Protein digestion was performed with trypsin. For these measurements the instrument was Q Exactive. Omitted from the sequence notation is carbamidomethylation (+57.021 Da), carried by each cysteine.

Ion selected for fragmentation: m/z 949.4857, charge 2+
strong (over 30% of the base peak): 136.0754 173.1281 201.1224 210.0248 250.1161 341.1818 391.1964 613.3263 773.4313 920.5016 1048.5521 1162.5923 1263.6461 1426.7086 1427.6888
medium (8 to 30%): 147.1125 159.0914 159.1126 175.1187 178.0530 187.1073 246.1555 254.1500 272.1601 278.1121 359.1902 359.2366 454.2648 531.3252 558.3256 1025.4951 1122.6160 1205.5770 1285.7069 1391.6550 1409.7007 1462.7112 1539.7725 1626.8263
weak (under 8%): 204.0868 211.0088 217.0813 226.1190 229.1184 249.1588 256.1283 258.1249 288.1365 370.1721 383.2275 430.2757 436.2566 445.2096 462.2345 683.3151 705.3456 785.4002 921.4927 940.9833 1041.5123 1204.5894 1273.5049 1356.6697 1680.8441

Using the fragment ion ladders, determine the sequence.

A neutral mass of 1896.957 Da follows from the precursor at m/z 949.4857 with charge 2+.

Reading from the C-terminal end, the y series starts at water plus a proton (19.018):
y1 175.1187: +156.1009 = R
y2 246.1555: +71.0368 = A
y3 359.2366: +113.0811 = L/I
y4 430.2757: +71.0391 = A
y5 531.3252: +101.0495 = T
y7 773.4313: +242.1061 = possibly N + Q
y8 920.5016: +147.0703 = F
y9 1048.5521: +128.0505 = Q
y10 1162.5923: +114.0402 = N
y11 1263.6461: +101.0538 = T
y12 1426.7086: +163.0625 = Y
y14 1626.8263: +200.1177 = possibly L/I + S, or T + V
MH+ exceeds the last y ion by 271.14, corresponding to possibly D + R

From a start of one proton (1.007), the b ions read from the N-terminal end:
b2 201.1224: +200.1151 = possibly L/I + S, or T + V
b3 272.1601: +71.0377 = A
b4 359.1902: +87.0301 = S

b 359.1902 plus y 1426.7086 differs from the neutral mass plus two protons by 113.07 = L/I

Partial sequence: {200.1151}ASLYTNQF{242.1061}TALAR. L is written for L/I.

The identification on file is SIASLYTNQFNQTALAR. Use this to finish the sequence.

SI accounts for the 200.1151 gap (calc. 200.116).
NQ accounts for the 242.1061 gap (calc. 242.102).
Peptide mass: 1896.969 Da (calculated).

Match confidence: highly likely
Labelled peaks:
* 136.0754 = imm(Y)
* 173.1281 = a2
* 175.1187 = y1
* 201.1224 = b2
* 246.1555 = y2
* 254.1500 = b3-18
* 272.1601 = b3
* 341.1818 = b4-18
* 359.1902 = b4
* 359.2366 = y3
* 430.2757 = y4
* 454.2648 = b5-18
* 531.3252 = y5
* 705.3456 = y12-17^2
* 773.4313 = y7
* 920.5016 = y8
* 940.9833 = parent-17^2
* 1048.5521 = y9
* 1162.5923 = y10
* 1263.6461 = y11
* 1409.7007 = y12-17
* 1426.7086 = y12
* 1626.8263 = y14
* 1680.8441 = y15-17